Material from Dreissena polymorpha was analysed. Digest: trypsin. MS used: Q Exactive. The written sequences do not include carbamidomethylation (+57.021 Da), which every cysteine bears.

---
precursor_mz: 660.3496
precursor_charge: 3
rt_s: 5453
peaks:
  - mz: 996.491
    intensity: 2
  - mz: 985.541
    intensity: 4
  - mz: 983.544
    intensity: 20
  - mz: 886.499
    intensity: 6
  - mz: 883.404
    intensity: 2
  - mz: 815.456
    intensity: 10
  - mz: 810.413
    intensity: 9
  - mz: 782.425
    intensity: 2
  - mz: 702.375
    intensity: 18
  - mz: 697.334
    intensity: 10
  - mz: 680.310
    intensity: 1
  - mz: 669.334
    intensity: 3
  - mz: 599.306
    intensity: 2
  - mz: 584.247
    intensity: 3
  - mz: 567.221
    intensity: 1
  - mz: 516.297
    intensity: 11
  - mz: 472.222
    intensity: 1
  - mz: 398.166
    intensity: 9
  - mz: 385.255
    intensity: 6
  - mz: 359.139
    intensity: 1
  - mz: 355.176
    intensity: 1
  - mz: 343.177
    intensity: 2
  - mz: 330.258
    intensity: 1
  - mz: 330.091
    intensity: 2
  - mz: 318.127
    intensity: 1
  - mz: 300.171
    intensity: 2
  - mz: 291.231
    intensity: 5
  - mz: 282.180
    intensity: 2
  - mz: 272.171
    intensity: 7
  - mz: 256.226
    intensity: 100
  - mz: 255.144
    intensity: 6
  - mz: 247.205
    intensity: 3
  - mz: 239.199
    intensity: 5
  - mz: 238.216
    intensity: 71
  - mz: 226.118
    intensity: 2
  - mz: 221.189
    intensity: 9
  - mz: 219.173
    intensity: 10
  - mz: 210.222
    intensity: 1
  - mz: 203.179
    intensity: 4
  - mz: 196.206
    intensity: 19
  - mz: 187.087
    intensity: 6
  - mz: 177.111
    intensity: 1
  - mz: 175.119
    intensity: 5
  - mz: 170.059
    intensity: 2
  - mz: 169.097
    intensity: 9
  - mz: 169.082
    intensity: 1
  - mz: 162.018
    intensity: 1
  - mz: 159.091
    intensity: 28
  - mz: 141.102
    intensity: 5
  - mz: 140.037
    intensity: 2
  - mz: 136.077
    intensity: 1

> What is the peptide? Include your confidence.
IPQGDWIWPAIWMLPR
Est. probability: 99%

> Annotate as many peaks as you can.
175.119 → y1
272.171 → y2
385.255 → y3
516.297 → y4
702.375 → y5
815.456 → y6
886.499 → y7
983.544 → y8
697.334 → b6
810.413 → b7
996.491 → b8
255.144 → y2-17
343.177 → y5-17^2+
680.310 → b6-17
669.334 → a6
282.180 → internal PAI
355.176 → internal WPA
398.166 → internal PQGD
472.222 → internal GDWI
584.247 → internal PQGDW
159.091 → immonium W

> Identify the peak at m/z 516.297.
m/z 516.297, ion y4, the last 4 residues (MLPR), charge 1+.

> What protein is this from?
GH16 domain-containing protein (DPMN_188878, A0A9D4DRI8), residues 268 to 283.

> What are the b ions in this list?
b6, b7 and b8.